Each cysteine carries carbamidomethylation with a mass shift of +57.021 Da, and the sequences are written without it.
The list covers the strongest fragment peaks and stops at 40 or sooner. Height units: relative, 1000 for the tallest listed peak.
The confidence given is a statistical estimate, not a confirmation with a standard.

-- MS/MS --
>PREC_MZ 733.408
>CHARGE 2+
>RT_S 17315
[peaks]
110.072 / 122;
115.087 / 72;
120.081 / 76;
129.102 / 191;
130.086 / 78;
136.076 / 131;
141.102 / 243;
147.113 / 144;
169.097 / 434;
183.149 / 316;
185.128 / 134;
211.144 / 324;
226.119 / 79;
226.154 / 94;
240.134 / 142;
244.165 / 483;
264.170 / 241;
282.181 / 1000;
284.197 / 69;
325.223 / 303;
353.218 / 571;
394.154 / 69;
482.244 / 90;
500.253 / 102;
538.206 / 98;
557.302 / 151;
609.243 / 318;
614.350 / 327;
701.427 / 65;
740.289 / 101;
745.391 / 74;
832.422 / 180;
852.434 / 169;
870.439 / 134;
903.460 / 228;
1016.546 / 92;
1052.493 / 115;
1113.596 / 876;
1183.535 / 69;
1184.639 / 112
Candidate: APLAPLASMPSSVPK, 99%
Molecular formula: C66H112N16O19S | Explained intensity: 78% | Bond coverage: 10 of 14 | From protein: Putative protein SPATA31J1 (SPATA31J1, A6NFR6) | Position in protein: 166-180 | Species: Homo sapiens
What each peak is: 129.102 -> y1-H2O, 130.086 -> y1-NH3, 141.102 -> a2, 147.113 -> y1, 169.097 -> b2, 183.149 -> internal PL-CO, 185.128 -> internal LA, 211.144 -> internal PL, 226.154 -> y2-H2O, 244.165 -> y2, 264.170 -> b3-H2O, 282.181 -> b3, 325.223 -> y3-H2O, 353.218 -> b4, 500.253 -> internal PLASM, 557.302 -> y11++, 614.350 -> y6, 745.391 -> y7, 832.422 -> y8, 903.460 -> y9, 1016.546 -> y10, 1113.596 -> y11, 1184.639 -> y12

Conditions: The biological source of the sample is Homo sapiens. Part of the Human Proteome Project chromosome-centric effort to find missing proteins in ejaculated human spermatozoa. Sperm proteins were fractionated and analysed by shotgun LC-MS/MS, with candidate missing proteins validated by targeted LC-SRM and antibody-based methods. Sample conditions: material: ejaculated spermatozoa. The peptides come from proteins digested with trypsin. Fragmentation was done with HCD.